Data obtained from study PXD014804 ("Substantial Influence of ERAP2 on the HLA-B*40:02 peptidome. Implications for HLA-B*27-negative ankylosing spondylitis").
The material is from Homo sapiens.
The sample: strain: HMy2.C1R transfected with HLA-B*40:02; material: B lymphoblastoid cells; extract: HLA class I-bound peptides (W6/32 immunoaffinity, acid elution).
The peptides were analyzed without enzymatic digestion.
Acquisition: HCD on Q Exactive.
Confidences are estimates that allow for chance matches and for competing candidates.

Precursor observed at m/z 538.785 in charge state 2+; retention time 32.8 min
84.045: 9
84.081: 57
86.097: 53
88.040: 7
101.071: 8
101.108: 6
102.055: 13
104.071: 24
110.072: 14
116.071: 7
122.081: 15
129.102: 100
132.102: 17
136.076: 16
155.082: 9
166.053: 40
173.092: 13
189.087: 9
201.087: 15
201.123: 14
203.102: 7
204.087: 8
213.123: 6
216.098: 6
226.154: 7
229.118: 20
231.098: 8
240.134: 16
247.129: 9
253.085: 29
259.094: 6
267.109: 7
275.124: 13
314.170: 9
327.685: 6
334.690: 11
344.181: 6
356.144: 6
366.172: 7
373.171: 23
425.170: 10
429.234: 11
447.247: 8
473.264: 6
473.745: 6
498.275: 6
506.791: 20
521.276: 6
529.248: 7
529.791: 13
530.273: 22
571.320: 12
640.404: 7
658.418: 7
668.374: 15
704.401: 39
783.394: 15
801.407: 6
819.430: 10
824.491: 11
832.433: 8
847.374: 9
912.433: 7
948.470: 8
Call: KEDPKLLSM(ox)
Probability: 0.99
Mods: oxidation on M9 | Formula: C46H81N11O16S | Explained intensity: 42% | Bond coverage: 6 of 8 | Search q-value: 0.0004 | Protein's organism: Homo sapiens | Order taken from the database: P4-L6
Fragment ions:
84.045,Imm-E-H2O
84.081,Imm-K-NH3
86.097,Imm-L/I
88.040,Imm-D
101.108,a1
102.055,Imm-E
166.053,y1
189.087,y2-CH4SO
240.134,b2-H2O
253.085,y2
356.144,b3-NH3
366.172,y3
373.171,b3
506.791,p-CH4SO^2+
530.273,p-NH3^2+
640.404,y6-CH4SO
704.401,y6
819.430,y7
824.491,b7
948.470,y8